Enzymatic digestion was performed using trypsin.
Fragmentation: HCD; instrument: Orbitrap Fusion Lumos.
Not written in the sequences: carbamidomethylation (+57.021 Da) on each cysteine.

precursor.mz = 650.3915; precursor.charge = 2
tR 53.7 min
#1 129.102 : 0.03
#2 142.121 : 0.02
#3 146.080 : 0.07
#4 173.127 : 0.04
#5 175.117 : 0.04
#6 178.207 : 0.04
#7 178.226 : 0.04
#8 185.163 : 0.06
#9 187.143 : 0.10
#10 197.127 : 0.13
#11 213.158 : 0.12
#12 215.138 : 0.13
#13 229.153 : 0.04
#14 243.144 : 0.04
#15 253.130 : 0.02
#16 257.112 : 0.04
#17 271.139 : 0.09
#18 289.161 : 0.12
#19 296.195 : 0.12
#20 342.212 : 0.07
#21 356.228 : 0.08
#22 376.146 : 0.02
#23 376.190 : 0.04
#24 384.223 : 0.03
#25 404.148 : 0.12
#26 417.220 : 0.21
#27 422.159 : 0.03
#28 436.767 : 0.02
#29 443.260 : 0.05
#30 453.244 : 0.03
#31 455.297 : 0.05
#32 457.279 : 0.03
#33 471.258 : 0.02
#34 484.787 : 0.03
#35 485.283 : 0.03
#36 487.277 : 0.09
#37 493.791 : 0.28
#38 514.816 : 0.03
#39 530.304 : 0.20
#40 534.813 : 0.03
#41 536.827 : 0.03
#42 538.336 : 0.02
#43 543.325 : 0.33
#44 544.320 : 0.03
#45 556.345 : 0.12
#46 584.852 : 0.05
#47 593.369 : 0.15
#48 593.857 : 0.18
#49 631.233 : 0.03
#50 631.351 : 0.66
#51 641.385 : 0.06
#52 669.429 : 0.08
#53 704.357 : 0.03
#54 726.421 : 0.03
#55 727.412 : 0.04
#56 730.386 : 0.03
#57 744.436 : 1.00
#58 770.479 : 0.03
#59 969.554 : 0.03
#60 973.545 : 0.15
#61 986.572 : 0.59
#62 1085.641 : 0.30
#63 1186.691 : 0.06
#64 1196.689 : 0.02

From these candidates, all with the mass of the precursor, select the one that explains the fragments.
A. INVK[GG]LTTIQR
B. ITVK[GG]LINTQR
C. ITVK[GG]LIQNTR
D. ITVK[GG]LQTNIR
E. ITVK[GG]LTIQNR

E. Match counts for b and y ions: 4 for A, 12 for B, 12 for C, 12 for D and 15 for E.

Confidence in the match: 0.99
Interpreted peaks:
744.436	y(6)
631.351	y(5)
986.572	y(7)
543.325	y(8)^2
1085.641	y(8)
493.791	y(7)^2
417.220	y(3)
530.304	y(4)
215.138	b(2)
197.127	b(2)-H2O
296.195	b(3)-H2O
289.161	y(2)
556.345	b(4)
187.143	a(2)
669.429	b(5)
356.228	int K[GG]L
342.212	int VK[GG]
641.385	precursor-H2O^2
1186.691	y(9)
443.260	int TVK[GG]
455.297	int VK[GG]L
175.117	y(1)
727.412	y(6)-NH3
484.787	y(7)-H2O^2
770.479	b(6)
969.554	y(7)-NH3
457.279	int K[GG]LT
726.421	y(6)-H2O
534.813	y(8)-NH3^2
538.336	b(4)-H2O